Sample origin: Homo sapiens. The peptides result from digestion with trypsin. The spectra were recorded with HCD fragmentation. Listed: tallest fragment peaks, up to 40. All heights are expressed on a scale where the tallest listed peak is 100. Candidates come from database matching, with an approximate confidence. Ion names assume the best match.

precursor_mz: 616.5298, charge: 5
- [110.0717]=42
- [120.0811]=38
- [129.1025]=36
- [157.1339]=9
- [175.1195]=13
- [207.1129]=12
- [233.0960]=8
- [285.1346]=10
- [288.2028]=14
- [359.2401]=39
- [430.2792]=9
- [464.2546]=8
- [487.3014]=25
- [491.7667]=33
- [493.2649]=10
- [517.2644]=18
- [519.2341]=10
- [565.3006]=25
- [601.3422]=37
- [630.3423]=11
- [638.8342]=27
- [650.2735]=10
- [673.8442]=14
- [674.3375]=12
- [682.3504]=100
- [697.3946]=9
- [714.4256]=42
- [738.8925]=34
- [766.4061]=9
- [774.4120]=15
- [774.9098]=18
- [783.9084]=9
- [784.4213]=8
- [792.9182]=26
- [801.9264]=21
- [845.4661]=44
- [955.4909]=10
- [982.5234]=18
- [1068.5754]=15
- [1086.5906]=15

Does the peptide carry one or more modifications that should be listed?
None.

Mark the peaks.
* 682.3504 = y(12)++
* 845.4661 = y(8)+
* 110.0717 = immonium H
* 714.4256 = y(7)+
* 359.2401 = y(3)+
* 120.0811 = immonium F
* 601.3422 = y(6)+
* 738.8925 = y(13)++
* 491.7667 = y(9)++
* 638.8342 = y(11)++
* 792.9182 = b(14)-H2O++
* 565.3006 = y(10)++
* 487.3014 = y(5)+
* 801.9264 = b(14)++
* 982.5234 = y(9)+
* 774.9098 = y(14)++ iso1
* 1086.5906 = b(9)+
* 1068.5754 = b(9)-H2O+
* 774.4120 = y(14)++
* 673.8442 = y(12)-NH3++
* 288.2028 = y(2)+
* 175.1195 = y(1)+
* 519.2341 = int. SFFH
* 285.1346 = int. FH
* 955.4909 = b(8)-H2O+
* 430.2792 = y(4)+
* 766.4061 = b(13)++
* 697.3946 = y(7)-NH3+
* 233.0960 = a(2)+

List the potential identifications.
EMKEKDVLIKDTTALSFFHMLNGAALR
Probability correct: 99%
Next best: -

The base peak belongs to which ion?
That's y(12)++ at m/z 682.3504, in other words the last 12 residues (SFFHMLNGAALR), charge 2+.

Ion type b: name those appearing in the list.
b9, b13 and b14.

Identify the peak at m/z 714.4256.
The ion y(7)+ gives the peak at m/z 714.4256; it corresponds to the last 7 residues (LNGAALR), charge 1+.

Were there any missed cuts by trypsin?
Yes, 3; the enzyme did not cut after K3, K5 and K10.